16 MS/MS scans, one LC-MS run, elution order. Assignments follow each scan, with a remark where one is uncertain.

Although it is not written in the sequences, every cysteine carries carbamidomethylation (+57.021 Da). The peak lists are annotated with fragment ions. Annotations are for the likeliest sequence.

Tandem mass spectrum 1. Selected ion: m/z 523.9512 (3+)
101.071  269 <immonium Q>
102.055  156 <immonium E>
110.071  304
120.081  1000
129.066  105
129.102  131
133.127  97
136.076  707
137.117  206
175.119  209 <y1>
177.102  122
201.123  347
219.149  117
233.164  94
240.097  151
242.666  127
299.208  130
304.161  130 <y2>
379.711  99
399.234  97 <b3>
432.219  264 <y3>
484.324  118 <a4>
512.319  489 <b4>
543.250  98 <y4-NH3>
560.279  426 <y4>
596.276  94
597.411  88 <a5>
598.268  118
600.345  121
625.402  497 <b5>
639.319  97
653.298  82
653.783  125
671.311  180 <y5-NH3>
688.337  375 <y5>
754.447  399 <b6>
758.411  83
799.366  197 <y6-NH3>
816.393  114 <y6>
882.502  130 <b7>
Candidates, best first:
1) LREILEQQQQER | 0.99
Explained intensity: 49%
Protein match: Zinc finger protein 277 (ZNF277, Q9NRM2)
Location: 155-166
Residues whose order the peaks leave open: L1-E3

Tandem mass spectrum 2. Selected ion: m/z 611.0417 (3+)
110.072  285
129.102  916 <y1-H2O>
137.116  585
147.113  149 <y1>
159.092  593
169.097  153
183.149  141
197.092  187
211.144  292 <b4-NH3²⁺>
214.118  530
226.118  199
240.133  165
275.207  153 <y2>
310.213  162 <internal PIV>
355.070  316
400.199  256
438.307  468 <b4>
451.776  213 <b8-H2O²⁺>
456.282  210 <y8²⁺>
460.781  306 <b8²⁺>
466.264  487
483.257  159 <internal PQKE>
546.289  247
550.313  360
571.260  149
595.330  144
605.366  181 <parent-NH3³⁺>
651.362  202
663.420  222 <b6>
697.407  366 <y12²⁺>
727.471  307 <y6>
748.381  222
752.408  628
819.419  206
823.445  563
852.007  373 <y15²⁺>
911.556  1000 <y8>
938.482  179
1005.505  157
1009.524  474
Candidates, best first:
1) KPIVPQKEPSPLLEKK | 0.90
Explained intensity: 42%
Protein match: Protein polybromo-1 (PBRM1, Q86U86)
Location: 1293-1308
Residues whose order the peaks leave open: P2-V4, P5-Q6, K7-E8, P9-S10, P11-E14

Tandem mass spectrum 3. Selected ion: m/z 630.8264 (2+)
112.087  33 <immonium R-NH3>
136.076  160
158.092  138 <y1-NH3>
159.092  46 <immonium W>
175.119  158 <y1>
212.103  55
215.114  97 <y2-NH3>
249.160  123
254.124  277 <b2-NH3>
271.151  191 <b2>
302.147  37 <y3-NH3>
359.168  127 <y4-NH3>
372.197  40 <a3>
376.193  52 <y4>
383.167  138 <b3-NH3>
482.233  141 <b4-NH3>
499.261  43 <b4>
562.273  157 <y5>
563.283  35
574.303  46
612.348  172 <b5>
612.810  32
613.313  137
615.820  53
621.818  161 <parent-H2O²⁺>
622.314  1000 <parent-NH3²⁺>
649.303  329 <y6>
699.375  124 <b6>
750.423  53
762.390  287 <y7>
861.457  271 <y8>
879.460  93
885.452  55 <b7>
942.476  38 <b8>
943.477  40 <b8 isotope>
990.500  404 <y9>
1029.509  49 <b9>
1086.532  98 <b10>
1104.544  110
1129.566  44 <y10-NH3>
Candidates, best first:
1) NREVISWGSGR | 0.99
Explained intensity: 84%
Protein match: Ataxin-2 (ATXN2, Q99700)
Location: 500-510
Residues whose order the peaks leave open: N1-R2

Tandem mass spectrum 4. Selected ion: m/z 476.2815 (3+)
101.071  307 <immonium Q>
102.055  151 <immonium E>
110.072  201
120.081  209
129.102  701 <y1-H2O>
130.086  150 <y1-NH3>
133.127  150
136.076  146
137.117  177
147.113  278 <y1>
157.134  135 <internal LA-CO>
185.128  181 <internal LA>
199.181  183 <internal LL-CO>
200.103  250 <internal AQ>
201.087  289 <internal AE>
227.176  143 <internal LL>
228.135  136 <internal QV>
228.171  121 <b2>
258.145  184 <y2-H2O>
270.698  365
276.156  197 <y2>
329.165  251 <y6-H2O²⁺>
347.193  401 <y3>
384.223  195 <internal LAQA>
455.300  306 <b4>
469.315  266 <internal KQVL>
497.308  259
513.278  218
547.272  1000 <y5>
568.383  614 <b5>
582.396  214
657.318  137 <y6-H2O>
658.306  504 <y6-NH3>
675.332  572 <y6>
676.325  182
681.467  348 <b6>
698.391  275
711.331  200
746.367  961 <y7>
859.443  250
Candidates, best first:
1) VKQVLLAQAEAEK | 0.99
Explained intensity: 76%
Protein match: Flotillin-2 (FLOT2, Q14254)
Location: 306-318
Residues whose order the peaks leave open: V1-K2, Q3-V4, A9-E10

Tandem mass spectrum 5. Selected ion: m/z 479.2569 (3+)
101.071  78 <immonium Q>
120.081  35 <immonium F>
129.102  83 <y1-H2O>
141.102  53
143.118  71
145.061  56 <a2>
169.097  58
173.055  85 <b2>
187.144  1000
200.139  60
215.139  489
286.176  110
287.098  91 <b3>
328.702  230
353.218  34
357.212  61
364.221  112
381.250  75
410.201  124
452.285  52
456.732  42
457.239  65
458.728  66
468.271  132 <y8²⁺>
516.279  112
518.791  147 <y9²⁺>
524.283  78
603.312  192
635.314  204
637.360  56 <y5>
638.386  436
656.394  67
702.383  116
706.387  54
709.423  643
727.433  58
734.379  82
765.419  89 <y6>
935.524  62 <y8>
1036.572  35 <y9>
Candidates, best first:
1) DGNITGIQQFSKK | 0.90
Explained intensity: 17%
Protein match: Chromodomain-helicase-DNA-binding protein 8 (CHD8, Q9HCK8)
Location: 1289-1301
Residues whose order the peaks leave open: D1-G2, G6-I7, Q9-K13

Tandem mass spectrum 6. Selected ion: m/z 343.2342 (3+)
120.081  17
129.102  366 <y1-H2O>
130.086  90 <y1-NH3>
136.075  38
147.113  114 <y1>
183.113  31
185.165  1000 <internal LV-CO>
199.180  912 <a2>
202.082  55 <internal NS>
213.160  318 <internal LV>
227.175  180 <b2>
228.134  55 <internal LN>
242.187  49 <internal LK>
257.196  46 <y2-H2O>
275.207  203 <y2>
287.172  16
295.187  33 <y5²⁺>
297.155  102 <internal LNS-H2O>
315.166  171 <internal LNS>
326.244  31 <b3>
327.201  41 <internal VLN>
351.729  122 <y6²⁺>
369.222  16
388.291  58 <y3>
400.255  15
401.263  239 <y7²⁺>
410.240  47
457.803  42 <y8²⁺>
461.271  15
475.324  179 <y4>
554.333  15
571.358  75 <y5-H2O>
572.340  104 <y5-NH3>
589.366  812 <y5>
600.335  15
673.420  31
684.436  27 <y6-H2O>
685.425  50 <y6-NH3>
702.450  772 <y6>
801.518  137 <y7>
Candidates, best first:
1) LLVLNSLKK | 0.80
2) LIVLNSLKK | 0.15

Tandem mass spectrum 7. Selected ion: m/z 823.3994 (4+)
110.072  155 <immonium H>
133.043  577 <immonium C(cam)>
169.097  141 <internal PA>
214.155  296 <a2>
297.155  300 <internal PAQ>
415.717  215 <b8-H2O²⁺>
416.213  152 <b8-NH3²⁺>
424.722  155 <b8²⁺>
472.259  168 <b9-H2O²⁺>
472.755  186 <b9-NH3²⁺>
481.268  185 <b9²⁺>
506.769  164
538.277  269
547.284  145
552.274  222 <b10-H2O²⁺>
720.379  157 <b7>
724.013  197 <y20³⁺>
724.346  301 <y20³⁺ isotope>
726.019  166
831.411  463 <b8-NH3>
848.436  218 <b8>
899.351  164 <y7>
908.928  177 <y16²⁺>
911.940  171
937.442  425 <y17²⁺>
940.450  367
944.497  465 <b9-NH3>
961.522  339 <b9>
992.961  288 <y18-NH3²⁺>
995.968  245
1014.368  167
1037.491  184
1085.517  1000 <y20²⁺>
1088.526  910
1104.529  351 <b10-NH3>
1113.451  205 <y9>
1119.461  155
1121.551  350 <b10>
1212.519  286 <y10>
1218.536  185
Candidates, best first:
1) QIVQHGGQLCPAQGPGVTHIVVDEGMDYER | 0.90
Explained intensity: 72%
Protein match: DNA polymerase lambda (POLL, Q9UGP5)
Location: 64-93
Residues whose order the peaks leave open: Q1-G7, P11-Q13, P15-I20, V22-D23, E24-R30

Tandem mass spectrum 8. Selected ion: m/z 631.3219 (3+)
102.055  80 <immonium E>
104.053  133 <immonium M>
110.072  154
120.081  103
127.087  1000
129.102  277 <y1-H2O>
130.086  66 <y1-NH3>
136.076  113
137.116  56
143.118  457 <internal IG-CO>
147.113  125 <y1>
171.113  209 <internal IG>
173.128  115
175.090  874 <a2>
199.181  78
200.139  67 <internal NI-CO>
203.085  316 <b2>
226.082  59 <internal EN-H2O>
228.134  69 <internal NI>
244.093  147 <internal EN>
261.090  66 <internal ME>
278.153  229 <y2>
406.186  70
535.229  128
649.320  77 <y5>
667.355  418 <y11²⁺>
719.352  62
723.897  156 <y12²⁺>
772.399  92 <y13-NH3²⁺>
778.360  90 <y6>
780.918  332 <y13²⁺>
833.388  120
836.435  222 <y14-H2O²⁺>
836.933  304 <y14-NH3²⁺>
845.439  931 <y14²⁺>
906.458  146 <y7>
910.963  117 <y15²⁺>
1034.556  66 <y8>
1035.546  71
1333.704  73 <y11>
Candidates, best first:
1) AMENIGELKKEIEEMK | 0.99
Explained intensity: 75%
Protein match: Probable ATP-dependent RNA helicase DDX46 (DDX46, Q7L014)
Location: 178-193
Residues whose order the peaks leave open: G6-L8, I12-E14

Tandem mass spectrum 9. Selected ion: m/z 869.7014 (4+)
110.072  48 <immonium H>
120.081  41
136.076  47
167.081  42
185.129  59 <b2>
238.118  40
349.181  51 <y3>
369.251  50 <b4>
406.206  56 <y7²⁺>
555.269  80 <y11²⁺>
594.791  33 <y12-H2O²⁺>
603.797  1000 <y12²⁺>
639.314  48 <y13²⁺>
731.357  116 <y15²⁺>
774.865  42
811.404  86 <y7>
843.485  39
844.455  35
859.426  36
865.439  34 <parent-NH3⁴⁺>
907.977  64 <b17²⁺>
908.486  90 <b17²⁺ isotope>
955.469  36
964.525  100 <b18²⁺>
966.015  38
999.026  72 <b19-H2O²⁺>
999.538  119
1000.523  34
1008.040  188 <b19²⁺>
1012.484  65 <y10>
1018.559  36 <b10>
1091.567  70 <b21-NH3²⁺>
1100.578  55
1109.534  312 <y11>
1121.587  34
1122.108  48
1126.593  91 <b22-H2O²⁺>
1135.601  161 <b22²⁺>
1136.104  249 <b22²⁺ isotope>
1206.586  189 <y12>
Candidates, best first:
1) ALLALNHGLDKAHSLMELSPSAPPGGSPHLDSSR | 0.90
Explained intensity: 83%
Protein match: Stromal interaction molecule 1 (STIM1, Q13586)
Location: 582-615
Residues whose order the peaks leave open: A1-L2, L3-A4, L5-D10, K11-E17, P20-S21, G25-S27, P28-D31, S32-R34

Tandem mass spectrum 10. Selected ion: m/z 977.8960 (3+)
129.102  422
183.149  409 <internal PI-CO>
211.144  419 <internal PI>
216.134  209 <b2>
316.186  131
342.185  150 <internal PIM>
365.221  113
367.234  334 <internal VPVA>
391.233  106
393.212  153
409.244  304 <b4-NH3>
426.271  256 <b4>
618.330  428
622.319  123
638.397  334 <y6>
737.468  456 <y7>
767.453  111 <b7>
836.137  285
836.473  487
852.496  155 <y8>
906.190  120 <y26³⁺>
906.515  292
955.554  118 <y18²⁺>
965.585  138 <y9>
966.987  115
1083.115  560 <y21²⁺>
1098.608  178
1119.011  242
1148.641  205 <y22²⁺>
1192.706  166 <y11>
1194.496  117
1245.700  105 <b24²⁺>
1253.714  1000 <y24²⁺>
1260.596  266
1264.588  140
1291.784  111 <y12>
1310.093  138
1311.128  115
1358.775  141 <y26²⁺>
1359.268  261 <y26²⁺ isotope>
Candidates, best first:
1) SKPIPIMPASPQKGHAVNLLDVPVPVAR | 0.90
Explained intensity: 61%
Protein match: Dynamin-1-like protein (DNM1L, O00429)
Location: 607-634
Residues whose order the peaks leave open: S1-K2, P3-I4, P5-I6, P8-S10, P11-A16, N18-L19, P23-V24, P25-R28

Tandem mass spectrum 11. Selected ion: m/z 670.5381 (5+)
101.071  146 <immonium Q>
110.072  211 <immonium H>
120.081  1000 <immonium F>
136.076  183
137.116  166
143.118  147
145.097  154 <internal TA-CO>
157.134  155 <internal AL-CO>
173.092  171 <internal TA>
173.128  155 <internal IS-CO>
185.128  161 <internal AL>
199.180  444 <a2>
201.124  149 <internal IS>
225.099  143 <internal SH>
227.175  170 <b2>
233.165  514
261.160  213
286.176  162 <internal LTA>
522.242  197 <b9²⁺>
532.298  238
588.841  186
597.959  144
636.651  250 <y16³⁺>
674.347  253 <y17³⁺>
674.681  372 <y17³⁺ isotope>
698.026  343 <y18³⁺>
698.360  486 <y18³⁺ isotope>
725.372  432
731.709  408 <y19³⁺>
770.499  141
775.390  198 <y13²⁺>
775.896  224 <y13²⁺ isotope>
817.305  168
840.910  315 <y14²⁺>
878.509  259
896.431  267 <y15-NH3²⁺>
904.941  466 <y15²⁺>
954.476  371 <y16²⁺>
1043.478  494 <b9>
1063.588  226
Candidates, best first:
1) IISHFSQDDLTALVQMTEKEHGDRVFFGK | 0.90
Explained intensity: 72%
Protein match: Activating signal cointegrator 1 complex subunit 3 (ASCC3, Q8N3C0)
Location: 137-165
Residues whose order the peaks leave open: S3-D9, T17-K29

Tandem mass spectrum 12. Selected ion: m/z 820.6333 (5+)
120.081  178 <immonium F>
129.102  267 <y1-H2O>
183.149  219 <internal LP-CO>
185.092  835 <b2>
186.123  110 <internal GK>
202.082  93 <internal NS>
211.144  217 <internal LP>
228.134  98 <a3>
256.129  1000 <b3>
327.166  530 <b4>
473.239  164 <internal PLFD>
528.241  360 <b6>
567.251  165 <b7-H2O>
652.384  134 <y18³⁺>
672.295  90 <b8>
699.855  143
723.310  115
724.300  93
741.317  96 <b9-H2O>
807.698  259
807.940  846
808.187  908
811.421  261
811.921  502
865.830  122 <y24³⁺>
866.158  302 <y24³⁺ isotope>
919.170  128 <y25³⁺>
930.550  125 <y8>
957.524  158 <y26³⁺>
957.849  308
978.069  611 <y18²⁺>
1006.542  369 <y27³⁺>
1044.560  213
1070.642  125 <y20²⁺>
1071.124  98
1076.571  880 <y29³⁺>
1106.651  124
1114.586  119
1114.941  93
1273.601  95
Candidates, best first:
1) (ac)-AAAANSGSSLPLFDCPTWAGKPPPGLHLDVVKGDKLIEK | 0.90
Explained intensity: 64%
Protein match: Nuclear inhibitor of protein phosphatase 1 (PPP1R8, Q12972)
Location: 2-40
Residues whose order the peaks leave open: A1-A2, N5-S6, G7-S8, S9-L10, P11-L12, P16-A19, G20-K21, P22-V31, K32-K39

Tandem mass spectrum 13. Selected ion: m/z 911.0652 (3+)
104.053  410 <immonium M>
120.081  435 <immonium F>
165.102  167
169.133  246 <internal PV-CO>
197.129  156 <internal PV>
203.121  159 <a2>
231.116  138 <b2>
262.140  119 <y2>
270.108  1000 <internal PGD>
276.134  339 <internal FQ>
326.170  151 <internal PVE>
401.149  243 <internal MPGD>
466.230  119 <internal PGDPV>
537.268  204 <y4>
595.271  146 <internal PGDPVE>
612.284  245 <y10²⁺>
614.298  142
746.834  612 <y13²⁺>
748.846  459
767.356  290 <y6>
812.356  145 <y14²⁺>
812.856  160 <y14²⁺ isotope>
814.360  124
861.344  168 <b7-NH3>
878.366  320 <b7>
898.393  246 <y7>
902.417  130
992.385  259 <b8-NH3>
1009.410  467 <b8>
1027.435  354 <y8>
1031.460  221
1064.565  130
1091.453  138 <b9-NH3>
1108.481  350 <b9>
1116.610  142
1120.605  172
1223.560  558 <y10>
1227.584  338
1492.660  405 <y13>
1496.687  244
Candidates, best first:
1) VMFENEQMVMPGDPVEMTEFQDK | 0.99
Explained intensity: 79%
Protein match: Autophagy-related protein 2 homolog B (ATG2B, Q96BY7)
Location: 906-928
Residues whose order the peaks leave open: V1-M2, F3-Q7, P11-D13, P14-V15, T18-E19, F20-Q21, D22-K23

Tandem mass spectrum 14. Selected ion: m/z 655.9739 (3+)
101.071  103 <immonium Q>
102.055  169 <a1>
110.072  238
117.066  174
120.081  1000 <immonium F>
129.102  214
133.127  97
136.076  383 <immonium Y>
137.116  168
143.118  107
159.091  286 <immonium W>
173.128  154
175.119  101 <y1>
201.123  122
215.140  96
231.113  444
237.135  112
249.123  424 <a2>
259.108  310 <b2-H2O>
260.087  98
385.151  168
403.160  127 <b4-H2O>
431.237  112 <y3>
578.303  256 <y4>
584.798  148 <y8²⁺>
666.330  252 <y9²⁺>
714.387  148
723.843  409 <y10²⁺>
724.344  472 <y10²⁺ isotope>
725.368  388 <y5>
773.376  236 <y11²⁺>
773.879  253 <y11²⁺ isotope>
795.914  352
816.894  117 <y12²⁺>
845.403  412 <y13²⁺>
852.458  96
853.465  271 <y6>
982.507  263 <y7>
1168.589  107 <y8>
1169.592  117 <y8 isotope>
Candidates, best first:
1) EFGSVDYWEKFFQQR | 0.99
Explained intensity: 71%
Protein match: eEF1A lysine and N-terminal methyltransferase (METTL13, Q8N6R0)
Location: 10-24
Residues whose order the peaks leave open: E1-F2

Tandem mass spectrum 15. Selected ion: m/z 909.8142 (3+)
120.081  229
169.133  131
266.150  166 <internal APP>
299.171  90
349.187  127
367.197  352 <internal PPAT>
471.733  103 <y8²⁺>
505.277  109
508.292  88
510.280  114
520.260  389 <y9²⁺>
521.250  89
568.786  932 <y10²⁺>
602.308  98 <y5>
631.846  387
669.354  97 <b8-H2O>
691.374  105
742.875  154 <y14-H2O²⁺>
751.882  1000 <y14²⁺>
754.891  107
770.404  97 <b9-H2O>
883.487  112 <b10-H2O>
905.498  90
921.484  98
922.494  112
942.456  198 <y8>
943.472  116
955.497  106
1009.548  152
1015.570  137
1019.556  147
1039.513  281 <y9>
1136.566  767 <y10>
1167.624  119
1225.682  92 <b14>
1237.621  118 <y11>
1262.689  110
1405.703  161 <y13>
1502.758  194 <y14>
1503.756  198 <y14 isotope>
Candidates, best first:
1) GAASLSTVTLGPVAPPATPPPWGCPLGR | 0.90
Explained intensity: 67%
Protein match: Transcription factor RelB (RELB, Q01201)
Location: 86-113
Residues whose order the peaks leave open: G1-A14, P16-A17, P21-G23, C24-R28

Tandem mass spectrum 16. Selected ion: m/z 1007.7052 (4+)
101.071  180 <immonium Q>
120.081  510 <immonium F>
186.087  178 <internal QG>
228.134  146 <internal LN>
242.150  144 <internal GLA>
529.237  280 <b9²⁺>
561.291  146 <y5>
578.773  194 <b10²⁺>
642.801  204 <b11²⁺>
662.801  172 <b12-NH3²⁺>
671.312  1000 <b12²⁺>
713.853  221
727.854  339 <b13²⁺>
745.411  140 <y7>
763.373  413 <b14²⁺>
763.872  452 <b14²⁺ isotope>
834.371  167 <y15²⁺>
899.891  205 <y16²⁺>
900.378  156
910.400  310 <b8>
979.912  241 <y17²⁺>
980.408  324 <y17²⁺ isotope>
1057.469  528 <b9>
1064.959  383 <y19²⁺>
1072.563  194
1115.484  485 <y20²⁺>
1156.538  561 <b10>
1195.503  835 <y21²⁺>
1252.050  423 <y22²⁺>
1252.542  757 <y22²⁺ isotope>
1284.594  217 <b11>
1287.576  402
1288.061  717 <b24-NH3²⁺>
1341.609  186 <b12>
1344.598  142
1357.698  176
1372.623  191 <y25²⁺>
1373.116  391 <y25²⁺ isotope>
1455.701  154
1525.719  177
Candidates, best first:
1) NDLNHSTQFVQGLALCTLGCMGSSEMCRDLAGEVEK | 0.90
Explained intensity: 88%
Protein match: AP-1 complex subunit gamma-1 (AP1G1, O43747)
Location: 109-144
Residues whose order the peaks leave open: N1-Q8, L18-G19, G22-D29, L30-A31, G32-K36

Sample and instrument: Sample origin: Homo sapiens. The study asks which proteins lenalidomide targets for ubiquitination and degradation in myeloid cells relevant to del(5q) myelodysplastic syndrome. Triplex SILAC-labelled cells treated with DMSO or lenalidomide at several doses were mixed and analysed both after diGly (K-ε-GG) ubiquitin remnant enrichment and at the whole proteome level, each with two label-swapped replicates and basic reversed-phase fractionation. The sample: extract: whole proteome; method: triplex SILAC (light/medium/heavy), basic reversed-phase fractionation, Q Exactive; silac mix: light DMSO, medium lenalidomide 1 uM, heavy lenalidomide 10 uM; fraction: 01. Protease used: trypsin. Fragmented by HCD.